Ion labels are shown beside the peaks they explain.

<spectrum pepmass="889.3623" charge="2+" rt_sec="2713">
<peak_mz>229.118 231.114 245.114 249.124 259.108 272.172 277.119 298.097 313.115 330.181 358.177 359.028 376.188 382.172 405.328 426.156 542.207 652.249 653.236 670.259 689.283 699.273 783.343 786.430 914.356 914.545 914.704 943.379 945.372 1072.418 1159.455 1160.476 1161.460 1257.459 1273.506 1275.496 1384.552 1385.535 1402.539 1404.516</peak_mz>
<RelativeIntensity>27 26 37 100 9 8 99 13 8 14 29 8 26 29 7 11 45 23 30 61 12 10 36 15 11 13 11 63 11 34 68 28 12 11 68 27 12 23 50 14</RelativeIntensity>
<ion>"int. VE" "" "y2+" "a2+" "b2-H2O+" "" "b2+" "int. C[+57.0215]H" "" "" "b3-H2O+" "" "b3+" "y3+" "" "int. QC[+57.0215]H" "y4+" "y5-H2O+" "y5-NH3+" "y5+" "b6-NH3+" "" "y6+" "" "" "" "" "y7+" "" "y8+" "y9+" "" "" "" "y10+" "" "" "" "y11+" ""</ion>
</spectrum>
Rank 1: EFVENSEC[+57.0215]IQC[+57.0215]HPE
Match confidence: 0.99
Modifications: carbamidomethylation on C8 and carbamidomethylation on C11
Formula: C73H108N20O28S2
Calculated mass: 1776.7083 Da
Precursor error: +1.0 ppm
Precursor neutral mass: 1776.710 Da

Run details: In terms of species, the sample is from Homo sapiens. Recorded for this sample: material: cells; genotype: EGFR T1041A; treatment: EGF; extract: EGFR immunoprecipitate; method: AP-MS, Q Exactive. Fragmentation mode: HCD.